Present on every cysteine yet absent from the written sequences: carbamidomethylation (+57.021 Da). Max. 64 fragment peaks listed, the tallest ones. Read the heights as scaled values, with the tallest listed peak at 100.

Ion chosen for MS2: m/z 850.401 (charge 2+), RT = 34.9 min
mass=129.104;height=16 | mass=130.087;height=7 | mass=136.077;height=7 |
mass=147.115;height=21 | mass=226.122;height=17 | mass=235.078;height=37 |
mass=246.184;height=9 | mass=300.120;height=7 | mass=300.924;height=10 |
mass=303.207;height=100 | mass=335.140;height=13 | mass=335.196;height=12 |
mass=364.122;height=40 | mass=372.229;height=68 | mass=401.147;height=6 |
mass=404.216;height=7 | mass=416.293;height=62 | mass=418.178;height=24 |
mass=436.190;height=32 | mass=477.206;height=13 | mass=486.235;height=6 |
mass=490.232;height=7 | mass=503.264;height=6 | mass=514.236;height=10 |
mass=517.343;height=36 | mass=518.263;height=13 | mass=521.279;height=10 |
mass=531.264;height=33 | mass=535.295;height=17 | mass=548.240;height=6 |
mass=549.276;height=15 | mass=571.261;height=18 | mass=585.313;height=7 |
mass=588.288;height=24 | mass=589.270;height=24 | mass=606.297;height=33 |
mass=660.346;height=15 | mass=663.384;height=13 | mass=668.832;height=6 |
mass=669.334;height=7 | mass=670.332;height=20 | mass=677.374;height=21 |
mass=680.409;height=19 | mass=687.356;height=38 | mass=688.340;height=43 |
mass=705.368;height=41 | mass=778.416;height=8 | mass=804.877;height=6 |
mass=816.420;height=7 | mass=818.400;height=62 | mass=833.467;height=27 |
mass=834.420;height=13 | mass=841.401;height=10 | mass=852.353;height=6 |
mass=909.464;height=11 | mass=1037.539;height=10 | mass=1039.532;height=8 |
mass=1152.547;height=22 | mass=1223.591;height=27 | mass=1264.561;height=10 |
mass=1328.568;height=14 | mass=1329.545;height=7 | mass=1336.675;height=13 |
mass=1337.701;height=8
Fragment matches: y1-H2O = 129.104, y1-NH3 = 130.087, Imm-Y = 136.077, y1 = 147.115, b2 = 235.078, b3 = 364.122, y3 = 372.229, b4 = 477.206, y4-NH3 = 518.263, y4 = 535.295, y6 = 778.416, precursor-CH4SO²⁺ = 818.400, precursor-H2O²⁺ = 841.401, y7 = 909.464, y9 = 1152.547, y10 = 1223.591, b11-CH4SO = 1264.561, b11 = 1328.568, y11 = 1336.675
Interpretation: M(+15.99)SELADQMDKYPQK, 99%
Modified residues: oxidation on M1
Calculated monoisotopic mass: 1698.7593 Da
Share of listed intensity explained: 33%
Bond coverage: 9 of 13
Species: Brochothrix thermosphacta

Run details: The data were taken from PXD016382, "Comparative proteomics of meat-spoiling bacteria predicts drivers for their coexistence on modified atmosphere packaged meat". Experimental condition: material: bacterial cells; medium: meat simulation medium; time: exponential growth phase. Proteins were digested with trypsin. Acquired on Q Exactive HF-X with HCD.